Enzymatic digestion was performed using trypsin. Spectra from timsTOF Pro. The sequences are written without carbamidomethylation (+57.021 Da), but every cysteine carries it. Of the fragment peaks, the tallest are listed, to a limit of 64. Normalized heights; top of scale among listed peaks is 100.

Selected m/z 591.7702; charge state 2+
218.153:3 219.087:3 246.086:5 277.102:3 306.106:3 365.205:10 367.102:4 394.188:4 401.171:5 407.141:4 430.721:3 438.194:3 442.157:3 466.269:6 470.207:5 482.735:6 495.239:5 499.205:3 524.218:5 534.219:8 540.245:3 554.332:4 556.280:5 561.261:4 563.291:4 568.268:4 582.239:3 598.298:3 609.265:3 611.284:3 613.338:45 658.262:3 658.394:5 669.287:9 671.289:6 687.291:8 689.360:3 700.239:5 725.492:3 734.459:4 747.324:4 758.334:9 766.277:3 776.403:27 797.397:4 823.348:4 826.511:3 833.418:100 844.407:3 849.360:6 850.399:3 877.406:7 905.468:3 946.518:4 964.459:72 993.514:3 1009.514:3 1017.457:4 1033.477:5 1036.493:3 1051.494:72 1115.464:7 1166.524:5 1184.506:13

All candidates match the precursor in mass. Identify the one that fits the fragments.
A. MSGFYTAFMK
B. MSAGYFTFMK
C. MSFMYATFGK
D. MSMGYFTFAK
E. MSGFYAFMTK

Answer: D
Compare the matched b and y ions: 4 for A, 3 for B, 3 for C, 9 for D and 3 for E.

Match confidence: 99%
Fragment ions:
218.153  y2+
466.269  y4+
613.338  y5+
776.403  y6+
833.418  y7+
964.459  y8+
482.735  y8++
1051.494  y9+
407.141  b4+
1033.477  y9-H2O+
499.205  internal MGYF